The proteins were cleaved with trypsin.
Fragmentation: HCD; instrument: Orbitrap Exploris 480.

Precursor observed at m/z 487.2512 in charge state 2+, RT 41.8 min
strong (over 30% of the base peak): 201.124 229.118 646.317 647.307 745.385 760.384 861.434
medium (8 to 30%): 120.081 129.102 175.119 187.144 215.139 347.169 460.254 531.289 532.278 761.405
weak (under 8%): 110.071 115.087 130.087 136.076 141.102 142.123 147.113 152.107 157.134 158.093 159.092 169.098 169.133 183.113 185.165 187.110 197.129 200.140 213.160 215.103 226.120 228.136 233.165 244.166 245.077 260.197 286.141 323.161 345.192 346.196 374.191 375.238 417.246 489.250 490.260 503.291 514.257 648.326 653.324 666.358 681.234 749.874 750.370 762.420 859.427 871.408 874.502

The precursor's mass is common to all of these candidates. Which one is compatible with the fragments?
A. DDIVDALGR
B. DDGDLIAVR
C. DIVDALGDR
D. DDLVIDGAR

C - DIVDALGDR.

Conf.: 0.99
Fragment annotation:
y1-NH3 158.093
y1 175.119
internal-IV-CO 185.165
internal-VD-CO 187.110
a2 201.124
internal-IV 213.160
internal-VD 215.103
b2 229.118
internal-VDA 286.141
y3 347.169
y4 460.254
b5 514.257
y5 531.289
y6 646.317
y7 745.385